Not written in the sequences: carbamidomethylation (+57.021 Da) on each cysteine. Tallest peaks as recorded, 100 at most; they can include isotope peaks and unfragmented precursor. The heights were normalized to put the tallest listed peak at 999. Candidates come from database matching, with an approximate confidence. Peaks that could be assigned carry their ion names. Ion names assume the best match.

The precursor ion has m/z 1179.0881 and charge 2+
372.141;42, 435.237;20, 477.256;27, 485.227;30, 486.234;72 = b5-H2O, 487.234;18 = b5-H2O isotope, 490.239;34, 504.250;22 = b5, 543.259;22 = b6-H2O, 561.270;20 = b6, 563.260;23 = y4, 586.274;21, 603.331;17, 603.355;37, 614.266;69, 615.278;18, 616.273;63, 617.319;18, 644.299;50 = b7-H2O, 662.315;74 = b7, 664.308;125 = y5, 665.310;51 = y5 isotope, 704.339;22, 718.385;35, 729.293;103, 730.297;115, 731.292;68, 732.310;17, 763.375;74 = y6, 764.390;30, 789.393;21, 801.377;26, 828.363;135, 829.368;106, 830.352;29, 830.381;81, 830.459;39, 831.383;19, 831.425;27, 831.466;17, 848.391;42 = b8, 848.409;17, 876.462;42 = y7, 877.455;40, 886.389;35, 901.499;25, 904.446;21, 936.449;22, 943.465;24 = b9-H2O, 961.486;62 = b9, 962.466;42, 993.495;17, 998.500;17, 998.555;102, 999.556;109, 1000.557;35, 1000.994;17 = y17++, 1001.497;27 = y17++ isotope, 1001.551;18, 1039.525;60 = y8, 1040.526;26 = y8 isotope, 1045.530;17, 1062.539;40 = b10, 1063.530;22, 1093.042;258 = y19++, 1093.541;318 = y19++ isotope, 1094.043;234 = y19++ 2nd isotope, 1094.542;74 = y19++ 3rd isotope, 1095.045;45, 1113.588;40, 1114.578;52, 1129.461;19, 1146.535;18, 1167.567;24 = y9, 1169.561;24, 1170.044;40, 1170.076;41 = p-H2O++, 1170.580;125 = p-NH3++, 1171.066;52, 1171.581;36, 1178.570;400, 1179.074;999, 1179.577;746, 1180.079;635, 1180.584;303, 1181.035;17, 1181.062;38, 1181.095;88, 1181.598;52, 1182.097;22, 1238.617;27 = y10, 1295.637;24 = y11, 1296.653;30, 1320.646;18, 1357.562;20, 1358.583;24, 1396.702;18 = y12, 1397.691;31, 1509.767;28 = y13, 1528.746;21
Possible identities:
  TAPSFGTWLTGAQYIVTQMER (high, 99%)
Theoretical neutral mass: 2356.1522 Da
Precursor error: +4.0 ppm
Share of listed intensity explained: 27%
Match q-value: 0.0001
Precursor neutral mass: 2356.162 Da
Order not shown by the fragments: T1-A2, P3-S4, Q18-R21

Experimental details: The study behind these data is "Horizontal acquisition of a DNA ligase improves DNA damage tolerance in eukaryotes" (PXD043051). This one is from Adineta vaga. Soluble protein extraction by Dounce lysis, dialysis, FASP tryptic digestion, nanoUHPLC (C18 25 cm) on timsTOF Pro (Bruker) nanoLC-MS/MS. Experimental condition: material: whole animal soluble protein extract. Proteins were proteolysed with trypsin. The spectra were recorded on timsTOF Pro.